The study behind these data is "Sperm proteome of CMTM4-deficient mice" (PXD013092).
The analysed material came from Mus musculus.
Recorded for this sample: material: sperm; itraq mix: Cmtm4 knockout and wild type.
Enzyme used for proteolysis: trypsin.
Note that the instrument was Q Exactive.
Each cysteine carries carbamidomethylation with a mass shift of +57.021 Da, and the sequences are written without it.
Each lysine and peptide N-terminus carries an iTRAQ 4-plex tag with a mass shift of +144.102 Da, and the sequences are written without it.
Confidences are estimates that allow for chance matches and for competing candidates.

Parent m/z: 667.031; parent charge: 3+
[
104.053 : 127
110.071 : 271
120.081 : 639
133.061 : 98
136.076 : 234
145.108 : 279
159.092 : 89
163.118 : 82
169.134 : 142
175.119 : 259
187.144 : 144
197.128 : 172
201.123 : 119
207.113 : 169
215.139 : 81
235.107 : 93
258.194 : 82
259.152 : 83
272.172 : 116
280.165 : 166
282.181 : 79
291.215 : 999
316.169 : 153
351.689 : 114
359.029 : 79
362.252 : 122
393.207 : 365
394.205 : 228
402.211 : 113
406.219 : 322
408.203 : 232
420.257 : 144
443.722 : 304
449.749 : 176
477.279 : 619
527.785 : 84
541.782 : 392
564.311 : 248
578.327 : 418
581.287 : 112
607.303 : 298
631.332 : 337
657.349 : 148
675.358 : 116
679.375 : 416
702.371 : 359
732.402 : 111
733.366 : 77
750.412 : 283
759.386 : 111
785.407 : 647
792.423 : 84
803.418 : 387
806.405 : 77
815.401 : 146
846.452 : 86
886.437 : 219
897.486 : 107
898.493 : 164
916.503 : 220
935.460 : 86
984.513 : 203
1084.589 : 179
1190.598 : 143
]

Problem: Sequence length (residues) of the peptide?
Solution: Residues: 16.

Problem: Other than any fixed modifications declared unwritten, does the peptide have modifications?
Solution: No, there is none to report.

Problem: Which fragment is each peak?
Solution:
| m/z | ion |
|---|---|
| 291.215 | y1 |
| 420.257 | y2 |
| 477.279 | y3 |
| 578.327 | y4 |
| 679.375 | y5 |
| 750.412 | y6 |
| 897.486 | y7 |
| 984.513 | y8 |
| 259.152 | b1 |
| 406.219 | b2 |
| 631.332 | b4 |
| 702.371 | b5 |
| 803.418 | b6 |
| 916.503 | b7 |
| 732.402 | y6-H2O |
| 785.407 | b6-H2O |
| 898.493 | b7-H2O |
| 1084.589 | b9-H2O |
| 187.144 | internal TL-CO |
| 197.128 | internal TL-H2O |
| 207.113 | internal SF-CO |
| 215.139 | internal TL |
| 235.107 | internal SF |
| 120.081 | immonium F |
| 145.108 | cleaved tag |

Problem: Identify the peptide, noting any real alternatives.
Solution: NFPQATLVSFATTGEK
Conf.: firm, 99%

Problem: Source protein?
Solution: ER membrane protein complex subunit 1 (Emc1, Q8C7X2), residues 316 to 331.

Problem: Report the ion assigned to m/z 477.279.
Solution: The annotation at m/z 477.279 is y3, which stands for the last 3 residues (GEK), charge 1+.

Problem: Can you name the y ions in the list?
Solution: y1, y2, y3, y4, y5, y6, y7 and y8.